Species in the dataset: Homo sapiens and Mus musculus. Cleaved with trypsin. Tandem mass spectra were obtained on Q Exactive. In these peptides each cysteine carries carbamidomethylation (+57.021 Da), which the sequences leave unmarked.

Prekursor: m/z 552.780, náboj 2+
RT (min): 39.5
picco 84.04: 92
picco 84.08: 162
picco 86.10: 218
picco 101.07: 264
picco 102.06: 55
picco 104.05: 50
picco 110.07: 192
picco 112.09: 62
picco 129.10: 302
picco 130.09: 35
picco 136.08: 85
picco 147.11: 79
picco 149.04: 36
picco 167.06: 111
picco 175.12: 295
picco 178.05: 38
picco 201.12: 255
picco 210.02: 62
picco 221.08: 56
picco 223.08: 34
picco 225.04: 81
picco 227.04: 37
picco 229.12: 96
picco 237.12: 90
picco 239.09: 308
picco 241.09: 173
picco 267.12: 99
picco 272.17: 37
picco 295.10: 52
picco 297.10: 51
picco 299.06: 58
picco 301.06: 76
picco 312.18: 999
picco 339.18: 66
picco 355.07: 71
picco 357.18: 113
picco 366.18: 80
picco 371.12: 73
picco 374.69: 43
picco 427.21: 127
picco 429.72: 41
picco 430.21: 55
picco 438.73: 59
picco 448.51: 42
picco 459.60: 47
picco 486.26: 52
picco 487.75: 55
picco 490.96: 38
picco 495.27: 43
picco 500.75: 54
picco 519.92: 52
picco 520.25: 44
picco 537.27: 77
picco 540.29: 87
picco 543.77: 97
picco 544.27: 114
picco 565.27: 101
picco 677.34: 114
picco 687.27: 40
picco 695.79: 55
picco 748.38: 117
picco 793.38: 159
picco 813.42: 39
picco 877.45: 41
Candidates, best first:
#1 DLQAHIN(deam)HR: very strong, 99%
Chemical formula: C46H73N17O15; Matched intensity: 57%; Observed mass: 1103.545 Da; Order taken from the database: none
Identified fragments: Imm-Q-NH3 = 84.04, Imm-L/I = 86.10, Imm-Q = 101.07, Imm-H = 110.07, Imm-R-NH3 = 112.09, y1 = 175.12, a2 = 201.12, b2 = 229.12, y2 = 312.18, y5 2+ = 339.18, b3 = 357.18, internal HIN(deam) = 366.18, y6 2+ = 374.69, y3 = 427.21, y7-NH3 2+ = 430.21, y7 2+ = 438.73, y8 2+ = 495.27, a5 = 537.27, y4 = 540.29, prec-H2O 2+ = 543.77, prec-H2O 2+ 13C = 544.27, b5 = 565.27, y5 = 677.34, y6 = 748.38, b7 = 793.38